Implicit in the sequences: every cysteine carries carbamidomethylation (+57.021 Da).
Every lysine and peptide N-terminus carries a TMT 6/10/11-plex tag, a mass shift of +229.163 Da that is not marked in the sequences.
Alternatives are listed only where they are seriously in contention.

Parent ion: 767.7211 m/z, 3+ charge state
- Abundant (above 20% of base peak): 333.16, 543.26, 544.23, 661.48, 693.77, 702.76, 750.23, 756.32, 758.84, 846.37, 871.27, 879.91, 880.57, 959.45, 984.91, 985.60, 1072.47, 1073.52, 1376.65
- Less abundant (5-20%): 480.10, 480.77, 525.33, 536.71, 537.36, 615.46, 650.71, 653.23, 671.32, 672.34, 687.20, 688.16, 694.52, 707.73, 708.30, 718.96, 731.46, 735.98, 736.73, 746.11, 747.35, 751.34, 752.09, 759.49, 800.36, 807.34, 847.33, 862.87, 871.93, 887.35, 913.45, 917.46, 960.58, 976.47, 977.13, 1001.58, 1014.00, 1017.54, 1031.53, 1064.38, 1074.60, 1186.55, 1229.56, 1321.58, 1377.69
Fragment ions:
y3+ +GTR	333.16
y5+ +PI	543.26
y6+ +Q	671.32
y7+ +E	800.36
y8+ +S	887.35
y9+ +N	1001.58
y11+ +NN	1229.56
y11++	615.46
b6+	846.37
b7+ +L	959.45
b8+ +L	1072.47
b9+ +N	1186.55
b10++ +N	650.71
b11++ +N	707.73
b14++ +SEQ	879.91
b16++ +PI	984.91
y5-H2O+	525.33
y5+ isotope	544.23
b6+ isotope	847.33
b7+ isotope	960.58
b8+ isotope	1073.52
Likeliest peptide: DGNACVLLNNNSEQPIGTR [0.99]
Chemical formula: C91[13C]4H158N29[15N]O34S | Bond coverage: 10 of 18 | Termini: one end was not made by the enzyme

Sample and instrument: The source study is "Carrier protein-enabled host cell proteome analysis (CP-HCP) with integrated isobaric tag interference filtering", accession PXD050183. The sample is from Escherichia coli. Sample details: strain: DH5-alpha; material: cell lysate digest; medium: LB broth. The digest was prepared with trypsin. Data were collected with CID fragmentation on Orbitrap Fusion. Fragment m/z values are accurate only to about 0.5.